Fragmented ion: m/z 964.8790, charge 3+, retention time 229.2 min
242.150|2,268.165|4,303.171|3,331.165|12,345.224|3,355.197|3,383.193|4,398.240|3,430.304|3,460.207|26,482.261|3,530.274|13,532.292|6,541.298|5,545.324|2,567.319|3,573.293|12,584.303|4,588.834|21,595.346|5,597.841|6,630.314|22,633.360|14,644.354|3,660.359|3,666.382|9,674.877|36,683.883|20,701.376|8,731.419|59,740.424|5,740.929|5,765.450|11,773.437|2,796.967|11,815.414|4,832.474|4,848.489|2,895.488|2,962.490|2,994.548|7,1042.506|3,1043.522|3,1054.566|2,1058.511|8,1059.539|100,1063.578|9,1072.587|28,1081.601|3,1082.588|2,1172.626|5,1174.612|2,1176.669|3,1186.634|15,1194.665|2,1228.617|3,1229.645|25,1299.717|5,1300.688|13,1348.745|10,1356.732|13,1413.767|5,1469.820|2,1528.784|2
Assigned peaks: 345.22 -> y3 | 644.35 -> y6 | 701.38 -> y7 | 815.41 -> y8 | 962.49 -> y9 | 1059.54 -> y10 | 530.27 -> y10 2+ | 1172.63 -> y11 | 1229.65 -> y12 | 1300.69 -> y13 | 1413.77 -> y14 | 1348.75 -> y28 2+ | 268.17 -> b3 | 383.19 -> b4 | 482.26 -> b5 | 595.35 -> b6 | 666.38 -> b7 | 765.45 -> b8 | 994.55 -> b11 | 1194.67 -> b13 | 1042.51 -> y10-NH3 | 848.49 -> b9-H2O | 1063.58 -> b12-H2O | 1176.67 -> b13-H2O | 355.20 -> a4 | 242.15 -> internal-LAG
First choice: VPADVLAVTGASIATLLAGIPFNGPMAAVR
Certainty: 90%
Also possible: -
PTMs: none
Monoisotopic mass: 2891.5943 Da
Mass error: +7.2 ppm
Share of listed intensity explained: 41%
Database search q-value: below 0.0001
Order not shown by the fragments: V1-P2, T9-A11, S12-I13, A14-L16, P25-A27, A28-R30

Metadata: The protein sample was treated with trypsin for digestion. Note that the data were acquired on Q Exactive with HCD fragmentation.